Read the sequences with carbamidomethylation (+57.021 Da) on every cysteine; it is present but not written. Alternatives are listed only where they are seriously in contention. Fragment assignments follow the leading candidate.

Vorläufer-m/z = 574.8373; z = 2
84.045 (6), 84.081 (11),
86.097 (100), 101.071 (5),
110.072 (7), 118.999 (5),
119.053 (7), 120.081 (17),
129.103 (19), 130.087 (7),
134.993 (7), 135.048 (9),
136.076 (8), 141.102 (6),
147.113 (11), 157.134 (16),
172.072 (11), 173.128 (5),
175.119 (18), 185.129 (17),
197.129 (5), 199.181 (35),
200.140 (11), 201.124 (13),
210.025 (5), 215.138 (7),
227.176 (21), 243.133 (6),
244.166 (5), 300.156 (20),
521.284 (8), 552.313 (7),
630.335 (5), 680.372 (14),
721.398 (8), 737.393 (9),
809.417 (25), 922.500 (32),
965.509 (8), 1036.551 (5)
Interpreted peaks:
y1 +R 175.119
y4 +YLT 552.313
y5 +Q 680.372
y6 +E 809.417
y7 +I 922.500
b2 +LL 227.176
a2 199.181
internal LT-H2O 197.129
internal LT 215.138
internal IE 243.133
immonium E-H2O 84.045
immonium L/I 86.097
immonium Q 101.071
immonium Y 136.076
Candidate sequences:
* LLIEQYLTR 0.99
Modifications: none
Monoisotopic mass: 1147.6601 Da
Precursor error: -0.1 ppm
Explained intensity: 54%
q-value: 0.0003
Organism: Saccharomyces cerevisiae
Precursor neutral mass: 1147.660 Da
Stretches of unproven order: Y6-T8

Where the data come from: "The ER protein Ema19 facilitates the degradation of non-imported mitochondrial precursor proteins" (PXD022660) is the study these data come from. Species in the dataset: Chlamydomonas reinhardtii and Saccharomyces cerevisiae. Sample details: material: cell lysate; medium: full medium with 2% glucose; extract: GFP-Trap co-immunoprecipitation, on-bead tryptic digest. The protease here was trypsin. MS used: Q Exactive HF. The software merged each recognised isotope cluster into one peak at charge 1.